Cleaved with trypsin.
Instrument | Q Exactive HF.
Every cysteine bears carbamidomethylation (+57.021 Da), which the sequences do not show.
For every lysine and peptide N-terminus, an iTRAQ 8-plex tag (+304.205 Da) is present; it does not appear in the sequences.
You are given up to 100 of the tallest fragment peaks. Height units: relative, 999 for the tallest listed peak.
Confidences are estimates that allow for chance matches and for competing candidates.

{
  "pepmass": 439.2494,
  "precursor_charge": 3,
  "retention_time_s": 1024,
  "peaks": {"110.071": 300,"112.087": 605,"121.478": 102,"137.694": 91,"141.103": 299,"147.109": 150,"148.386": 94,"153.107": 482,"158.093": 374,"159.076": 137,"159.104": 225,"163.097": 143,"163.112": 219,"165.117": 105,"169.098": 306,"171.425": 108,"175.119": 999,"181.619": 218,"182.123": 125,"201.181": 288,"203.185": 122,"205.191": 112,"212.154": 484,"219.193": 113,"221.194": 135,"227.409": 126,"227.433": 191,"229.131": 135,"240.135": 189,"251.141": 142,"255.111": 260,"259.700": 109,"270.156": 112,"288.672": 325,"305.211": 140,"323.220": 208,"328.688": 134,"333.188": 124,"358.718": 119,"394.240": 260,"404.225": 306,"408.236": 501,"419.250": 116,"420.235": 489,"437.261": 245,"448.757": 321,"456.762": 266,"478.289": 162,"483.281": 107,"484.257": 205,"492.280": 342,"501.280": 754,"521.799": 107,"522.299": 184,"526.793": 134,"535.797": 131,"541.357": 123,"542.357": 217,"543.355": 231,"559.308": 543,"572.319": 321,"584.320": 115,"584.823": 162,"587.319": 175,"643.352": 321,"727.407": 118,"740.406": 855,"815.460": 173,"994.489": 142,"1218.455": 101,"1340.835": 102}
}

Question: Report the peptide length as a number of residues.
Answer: The peptide has 10 residues.

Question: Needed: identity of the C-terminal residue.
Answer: Arginine, symbol R.

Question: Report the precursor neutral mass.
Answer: 1314.726 Da = 3 × (m/z − 1.00728).

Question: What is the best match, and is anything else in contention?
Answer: DRPAAPASAR - very high

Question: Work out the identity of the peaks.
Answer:
y(1): 175.119
y(8): 740.406
y(5): 501.280
immonium R-NH3: 112.087
b(2)-NH3: 559.308
b(5)^2: 408.236
b(1): 420.235
y(1)-NH3: 158.093
b(7)^2: 492.280
b(2)^2: 288.672
y(9)^2: 448.757
y(6): 572.319
y(7): 643.352
internal PA: 169.098
y(4): 404.225
internal PA-CO: 141.103
b(6)^2: 456.762
y(5)-NH3: 484.257
internal PAA: 240.135
b(5): 815.460
y(5)^2: 251.141
intact tag: 305.211
internal AS: 159.076
y(2)-NH3: 229.131
b(3)-NH3^2: 328.688
b(8)-H2O^2: 526.793
b(8)^2: 535.797
y(3): 333.188
b(4)-NH3: 727.407
b(7)-H2O^2: 483.281

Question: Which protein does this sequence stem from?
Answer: Centrosomal protein 170B (CEP170B, A0A452FNB5), residues 439 to 448.

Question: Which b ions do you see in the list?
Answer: b1, b2, b5, b6, b7 and b8.

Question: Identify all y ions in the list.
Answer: y1, y3, y4, y5, y6, y7, y8 and y9.